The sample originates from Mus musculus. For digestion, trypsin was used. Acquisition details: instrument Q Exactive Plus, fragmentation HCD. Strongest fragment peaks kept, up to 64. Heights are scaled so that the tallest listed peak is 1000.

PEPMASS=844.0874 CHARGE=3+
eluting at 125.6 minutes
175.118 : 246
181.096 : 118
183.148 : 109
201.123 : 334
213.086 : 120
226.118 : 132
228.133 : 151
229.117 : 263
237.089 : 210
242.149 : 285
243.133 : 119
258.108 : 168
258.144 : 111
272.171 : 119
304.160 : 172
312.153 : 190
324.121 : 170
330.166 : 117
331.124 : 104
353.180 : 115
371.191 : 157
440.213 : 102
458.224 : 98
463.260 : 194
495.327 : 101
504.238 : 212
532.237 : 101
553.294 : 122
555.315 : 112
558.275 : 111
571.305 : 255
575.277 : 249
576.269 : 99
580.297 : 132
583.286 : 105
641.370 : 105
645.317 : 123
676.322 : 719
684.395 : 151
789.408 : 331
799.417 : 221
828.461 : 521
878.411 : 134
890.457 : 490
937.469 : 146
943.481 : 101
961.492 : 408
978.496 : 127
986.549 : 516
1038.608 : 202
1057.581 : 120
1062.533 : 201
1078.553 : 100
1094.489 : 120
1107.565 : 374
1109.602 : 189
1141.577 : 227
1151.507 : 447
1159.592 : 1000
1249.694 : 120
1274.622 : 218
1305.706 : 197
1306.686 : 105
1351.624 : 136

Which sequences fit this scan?
IQESLIDLEGSADPTATLTAAEER
How sure: high

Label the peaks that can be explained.
y1 at 175.118; int SL at 201.123; int DP at 213.086; int ID at 229.117; b2 at 242.149; int LE at 243.133; int QE at 258.108; y2 at 304.160; int ESL-H2O at 312.153; int ESL at 330.166; int GSAD at 331.124; b3-H2O at 353.180; b3 at 371.191; b4-H2O at 440.213; b4 at 458.224; y4 at 504.238; b5-H2O at 553.294; b5 at 571.305; y5 at 575.277; y11(2+) at 580.297; y6 at 676.322; b6 at 684.395; y7 at 789.408; b7 at 799.417; y8 at 890.457; y9-H2O at 943.481; y9 at 961.492; y10 at 1062.533; y11-H2O at 1141.577; y11 at 1159.592; y12 at 1274.622
Looks chimeric with: KGPLVFGEPIAASLGTDGTHYWSK, charge 3, m/z 844.44; its peaks: b5 at 495.327; y4 at 583.286; b8 at 828.461; y7 at 878.411; y9 at 1094.489; y10 at 1151.507; y12 at 1351.624